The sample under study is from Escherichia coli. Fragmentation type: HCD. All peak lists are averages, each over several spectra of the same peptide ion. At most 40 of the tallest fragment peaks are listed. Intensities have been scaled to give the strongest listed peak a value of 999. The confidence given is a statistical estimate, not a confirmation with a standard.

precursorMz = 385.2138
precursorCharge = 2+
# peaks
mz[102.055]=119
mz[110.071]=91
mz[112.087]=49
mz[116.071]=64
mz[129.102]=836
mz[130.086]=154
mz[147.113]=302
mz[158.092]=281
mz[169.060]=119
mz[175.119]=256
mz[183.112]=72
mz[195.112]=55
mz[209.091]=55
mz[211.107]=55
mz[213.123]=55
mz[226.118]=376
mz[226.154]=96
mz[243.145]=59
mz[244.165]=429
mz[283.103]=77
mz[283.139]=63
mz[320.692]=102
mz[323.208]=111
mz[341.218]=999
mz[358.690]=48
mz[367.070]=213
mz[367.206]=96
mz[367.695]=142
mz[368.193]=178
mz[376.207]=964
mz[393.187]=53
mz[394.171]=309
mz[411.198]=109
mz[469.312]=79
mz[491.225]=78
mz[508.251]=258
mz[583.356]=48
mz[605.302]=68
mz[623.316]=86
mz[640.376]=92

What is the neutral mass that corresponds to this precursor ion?
Take the m/z, subtract 1.00728, multiply what remains by 2, and you get 768.413 Da.

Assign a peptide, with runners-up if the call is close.
EGNKPPK (confident)

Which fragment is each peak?
a1+ at 102.055; y1-H2O+ at 129.102; y1-NH3+ at 130.086; y1+ at 147.113; b2-H2O+ at 169.060; int PP at 195.112; y2-H2O+ at 226.154; int NK at 243.145; y2+ at 244.165; b3-H2O+ at 283.103; y6++ at 320.692; y3-H2O+ at 323.208; y3+ at 341.218; prec-H2O++ at 376.207; b4-H2O+ at 411.198; y4+ at 469.312; b5-H2O+ at 508.251; y5+ at 583.356; b6-H2O+ at 605.302; b6+ at 623.316; y6+ at 640.376

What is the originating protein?
Dual-action ribosomal maturation protein DarP (darP, P0A8X0), residues 160 to 166.

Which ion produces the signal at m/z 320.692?
That peak, m/z 320.692, is y6++: the last 6 residues (GNKPPK), charge 2+.

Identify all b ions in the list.
b6.